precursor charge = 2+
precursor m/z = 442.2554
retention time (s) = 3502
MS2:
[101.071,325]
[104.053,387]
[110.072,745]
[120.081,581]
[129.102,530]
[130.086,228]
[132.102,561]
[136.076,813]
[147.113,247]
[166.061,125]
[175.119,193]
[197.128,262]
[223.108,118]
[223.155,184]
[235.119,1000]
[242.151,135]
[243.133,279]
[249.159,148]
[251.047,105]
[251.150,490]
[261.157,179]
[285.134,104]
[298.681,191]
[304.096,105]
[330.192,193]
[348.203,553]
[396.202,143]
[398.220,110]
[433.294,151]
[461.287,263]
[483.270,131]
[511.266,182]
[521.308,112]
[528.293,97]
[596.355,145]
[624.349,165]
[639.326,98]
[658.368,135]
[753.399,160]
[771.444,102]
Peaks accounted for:
132.102: y1 +L
348.203: b3 +LPH
461.287: b4 +L
624.349: b5 +Y
242.151: y2-H2O
243.133: y2-NH3
753.399: y6-NH3
330.192: b3-H2O
433.294: a4
596.355: a5
511.266: internal-PHLY
639.326: internal-PHLYQ
101.071: imm(Q)
110.072: imm(H)
136.076: imm(Y)
Potential peptides:
  LPHLYQL	0.95
Theoretical neutral mass: 882.4963 Da
Error: -0.1 ppm
Share of listed intensity explained: 44%
Backbone bonds with an ion: 4 of 6
Specificity: one end was not made by the enzyme

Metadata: The sample derives from Drosophila melanogaster. Digestion enzyme: trypsin. Fragmentation: HCD; instrument: Q Exactive.